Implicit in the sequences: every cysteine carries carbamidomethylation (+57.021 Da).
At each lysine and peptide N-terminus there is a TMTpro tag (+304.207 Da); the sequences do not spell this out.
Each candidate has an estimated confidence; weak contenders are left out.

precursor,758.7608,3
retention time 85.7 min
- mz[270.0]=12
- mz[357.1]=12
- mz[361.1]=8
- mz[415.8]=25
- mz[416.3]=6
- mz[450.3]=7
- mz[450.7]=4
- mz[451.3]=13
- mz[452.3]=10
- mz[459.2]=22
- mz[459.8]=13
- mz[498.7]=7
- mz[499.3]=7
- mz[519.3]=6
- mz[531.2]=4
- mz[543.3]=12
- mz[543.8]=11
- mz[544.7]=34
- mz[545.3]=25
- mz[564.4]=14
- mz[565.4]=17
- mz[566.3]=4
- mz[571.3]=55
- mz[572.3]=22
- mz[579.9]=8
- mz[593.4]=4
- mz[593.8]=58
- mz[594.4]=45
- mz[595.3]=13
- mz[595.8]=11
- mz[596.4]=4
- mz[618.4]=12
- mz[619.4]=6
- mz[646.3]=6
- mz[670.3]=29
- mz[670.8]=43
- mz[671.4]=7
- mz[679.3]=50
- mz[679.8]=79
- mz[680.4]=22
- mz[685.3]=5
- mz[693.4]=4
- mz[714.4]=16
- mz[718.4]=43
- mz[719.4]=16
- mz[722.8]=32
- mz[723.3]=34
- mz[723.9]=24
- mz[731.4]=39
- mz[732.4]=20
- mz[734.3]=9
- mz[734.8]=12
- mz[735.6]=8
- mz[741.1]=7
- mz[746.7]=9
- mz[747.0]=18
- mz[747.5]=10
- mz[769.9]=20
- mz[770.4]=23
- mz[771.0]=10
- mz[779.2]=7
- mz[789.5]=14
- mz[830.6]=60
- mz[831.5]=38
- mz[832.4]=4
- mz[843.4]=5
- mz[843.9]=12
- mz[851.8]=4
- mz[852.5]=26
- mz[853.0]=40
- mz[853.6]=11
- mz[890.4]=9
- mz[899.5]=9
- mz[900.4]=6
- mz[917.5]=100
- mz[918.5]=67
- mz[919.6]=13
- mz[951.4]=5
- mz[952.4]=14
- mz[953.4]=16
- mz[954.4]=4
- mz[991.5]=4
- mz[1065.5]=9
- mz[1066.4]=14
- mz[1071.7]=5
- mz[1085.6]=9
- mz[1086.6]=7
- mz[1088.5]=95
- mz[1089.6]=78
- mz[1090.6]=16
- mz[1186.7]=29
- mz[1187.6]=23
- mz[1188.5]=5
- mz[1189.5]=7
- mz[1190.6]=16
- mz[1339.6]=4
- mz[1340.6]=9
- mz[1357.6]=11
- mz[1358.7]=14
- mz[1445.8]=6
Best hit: VDVIVSPATPTTAFPIGER
Probability correct: 0.99
Lower-ranked matches: nothing close
Elemental formula: C97[13C]7H169N23[15N]2O31
Monoisotopic mass: 2273.2592 Da
Error: +0.6 ppm
Share of listed intensity explained: 54%
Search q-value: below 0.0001
Source protein: Glutamyl-tRNA(Gln) amidotransferase subunit A (gatA, A0A291QGR4)
Measured neutral mass: 2273.261 Da
Order taken from the database: V1-D2, P7-A8, P15-I16, G17-R19
Identified fragments:
361.1 y3
519.3 b2
544.7 y10^2+
571.3 y5
572.3 y5 13C
593.8 b9^2+
618.4 b3
619.4 b3 13C
679.8 y13^2+
718.4 y6
719.4 y6 13C
723.3 y14^2+
731.4 b4
732.4 b4 13C
769.9 b13-H2O^2+
779.2 b13^2+
789.5 y7
830.6 b5
831.5 b5 13C
852.5 b14^2+
890.4 y8
899.5 b6-H2O
900.4 b6-H2O 13C
917.5 b6
918.5 b6 13C
991.5 y9
1085.6 b8
1086.6 b8 13C
1088.5 y10
1089.6 y10 13C
1186.7 b9
1187.6 b9 13C
1357.6 y13

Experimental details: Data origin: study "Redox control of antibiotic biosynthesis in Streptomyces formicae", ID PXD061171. Species of origin: Streptomyces formicae. Experimental condition: material: whole-cell biomass; medium: SFM agar; time: 5 days growth. Proteins were cut into peptides with trypsin. Acquisition details: instrument Orbitrap Eclipse, fragmentation CID. MS2 resolution: low (0.5 m/z tolerance).